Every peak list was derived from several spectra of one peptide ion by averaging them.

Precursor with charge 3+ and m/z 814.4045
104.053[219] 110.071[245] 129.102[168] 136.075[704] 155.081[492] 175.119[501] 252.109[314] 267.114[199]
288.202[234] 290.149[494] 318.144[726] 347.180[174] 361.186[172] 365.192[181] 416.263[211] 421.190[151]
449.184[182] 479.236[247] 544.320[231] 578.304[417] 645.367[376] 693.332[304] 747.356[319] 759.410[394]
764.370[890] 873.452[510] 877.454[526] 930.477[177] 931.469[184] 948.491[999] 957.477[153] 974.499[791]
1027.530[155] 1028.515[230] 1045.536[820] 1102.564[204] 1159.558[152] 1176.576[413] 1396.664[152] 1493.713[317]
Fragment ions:
Imm-M 104.053
Imm-H 110.071
Imm-Y 136.075
int(PG) 155.081
y1 175.119
b2 252.109
y2 288.202
int(PGY) 318.144
b3 365.192
y3 416.263
int(PGYM) 449.184
b4 479.236
y4 544.320
b5 578.304
y5 645.367
b6 693.332
y13++ 747.356
y6 759.410
b7 764.370
y7 873.452
b8 877.454
b9-H2O 930.477
b9-NH3 931.469
b9 948.491
y8-NH3 957.477
y8 974.499
b10-H2O 1027.530
b10-NH3 1028.515
b10 1045.536
b11 1102.564
y10-NH3 1159.558
y10 1176.576
b13 1396.664
y13 1493.713
Possible sequences:
1. HNINVN(+0.98)AIAPGYMATNNTQQLR (confident)
Modified residues: deamidation on N6
Formula: C103H165N33O34S
Intensity explained: 91%
Organism: Escherichia coli
Residues the ladder does not order: H1-N2

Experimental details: This sample is of Escherichia coli origin. Spectra were acquired by HCD fragmentation.